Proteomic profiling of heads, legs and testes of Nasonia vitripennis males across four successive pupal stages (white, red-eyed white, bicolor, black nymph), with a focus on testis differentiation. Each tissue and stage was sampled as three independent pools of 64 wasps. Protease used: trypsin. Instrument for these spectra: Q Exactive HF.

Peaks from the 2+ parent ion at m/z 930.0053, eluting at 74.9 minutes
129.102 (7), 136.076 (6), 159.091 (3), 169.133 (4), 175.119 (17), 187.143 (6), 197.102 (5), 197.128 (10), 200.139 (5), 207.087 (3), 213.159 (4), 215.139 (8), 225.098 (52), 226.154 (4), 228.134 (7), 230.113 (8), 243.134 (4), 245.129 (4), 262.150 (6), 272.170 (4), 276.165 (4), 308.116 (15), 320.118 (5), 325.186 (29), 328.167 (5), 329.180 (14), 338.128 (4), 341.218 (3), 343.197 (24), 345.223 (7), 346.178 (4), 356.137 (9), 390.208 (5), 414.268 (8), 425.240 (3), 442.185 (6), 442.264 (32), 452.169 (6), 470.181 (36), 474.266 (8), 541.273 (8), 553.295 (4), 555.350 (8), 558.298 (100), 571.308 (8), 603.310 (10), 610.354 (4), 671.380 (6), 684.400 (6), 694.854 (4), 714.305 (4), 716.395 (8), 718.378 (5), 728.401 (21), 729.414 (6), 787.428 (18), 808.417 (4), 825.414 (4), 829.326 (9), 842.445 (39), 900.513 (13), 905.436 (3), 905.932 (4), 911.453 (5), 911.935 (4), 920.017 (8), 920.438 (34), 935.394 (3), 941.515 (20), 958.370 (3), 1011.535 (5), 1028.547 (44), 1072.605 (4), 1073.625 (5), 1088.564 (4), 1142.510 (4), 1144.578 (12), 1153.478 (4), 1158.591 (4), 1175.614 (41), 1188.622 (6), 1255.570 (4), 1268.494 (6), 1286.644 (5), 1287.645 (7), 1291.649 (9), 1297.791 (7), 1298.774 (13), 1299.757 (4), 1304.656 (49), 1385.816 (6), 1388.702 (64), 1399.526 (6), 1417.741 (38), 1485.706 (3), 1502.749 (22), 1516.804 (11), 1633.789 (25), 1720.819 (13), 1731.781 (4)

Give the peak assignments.
175.119 -> y1 | 187.143 -> a2 | 197.128 -> b2-H2O | 200.139 -> internal QV-CO | 213.159 -> internal VI | 215.139 -> b2 | 228.134 -> internal QV | 230.113 -> internal TQ | 243.134 -> internal IE | 276.165 -> y2 | 325.186 -> b3-H2O | 329.180 -> internal TQV | 341.218 -> internal QVI | 343.197 -> b3 | 390.208 -> y3 | 414.268 -> a4 | 425.240 -> b4-NH3 | 442.264 -> b4 | 541.273 -> y5-NH3 | 555.350 -> b5 | 558.298 -> y5 | 671.380 -> y6 | 728.401 -> y7 | 825.414 -> y8-NH3 | 842.445 -> y8 | 941.515 -> y9 | 1028.547 -> y10 | 1158.591 -> y11-NH3 | 1175.614 -> y11 | 1188.622 -> b11 | 1286.644 -> y12-H2O | 1287.645 -> y12-H2O M+1 | 1304.656 -> y12 | 1417.741 -> y13 | 1516.804 -> y14

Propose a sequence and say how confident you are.
ITQVIEFSVNGLPANTR
How sure: 0.99

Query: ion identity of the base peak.
m/z 558.298 is identified as y5, representing the last 5 residues (PANTR), charge 1+.

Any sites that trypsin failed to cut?
Missed sites: 0.

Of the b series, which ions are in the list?
b2, b3, b4, b5 and b11.

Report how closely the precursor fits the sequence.
Referenced to the computed m/z of 930.0047, the error is +0.6 ppm.